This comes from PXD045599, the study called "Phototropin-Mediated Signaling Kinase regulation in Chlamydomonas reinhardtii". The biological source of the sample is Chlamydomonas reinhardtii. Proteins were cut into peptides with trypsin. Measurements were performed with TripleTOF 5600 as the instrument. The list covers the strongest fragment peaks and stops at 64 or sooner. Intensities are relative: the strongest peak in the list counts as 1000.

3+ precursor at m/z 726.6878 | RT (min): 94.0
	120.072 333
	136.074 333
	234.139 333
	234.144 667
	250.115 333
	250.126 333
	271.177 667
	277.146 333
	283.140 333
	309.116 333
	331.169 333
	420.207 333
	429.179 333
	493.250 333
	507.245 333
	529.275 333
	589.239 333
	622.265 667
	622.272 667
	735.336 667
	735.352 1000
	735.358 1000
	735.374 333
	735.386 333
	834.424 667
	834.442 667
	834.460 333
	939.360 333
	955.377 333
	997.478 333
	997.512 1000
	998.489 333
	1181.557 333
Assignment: NYFDQTDALIYVIDSADSK
Chance of being right: 0.90
Modifications: none
Chemical formula: C97H144N22O35
Calculated mass: 2177.0164 Da
Error: +11.5 ppm
Share of listed intensity explained: 37%
Bonds covered: 8 of 18
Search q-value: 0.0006
Protein: ADP-ribosylation factor-like protein 3 (ARL3, A8ISN6)
Location: 79-97
Taxon: Chlamydomonas reinhardtii
Observed mass: 2177.042 Da
Residues whose order the peaks leave open: N1-A8, A16-D17, S18-K19
Matched peaks:
immonium Y	136.074
y2	234.144
a2	250.115
y4	420.207
y5	507.245
y6	622.265
y7	735.352
y8	834.424
b8	955.377
y9	997.478
y9 13C	998.489
b10	1181.557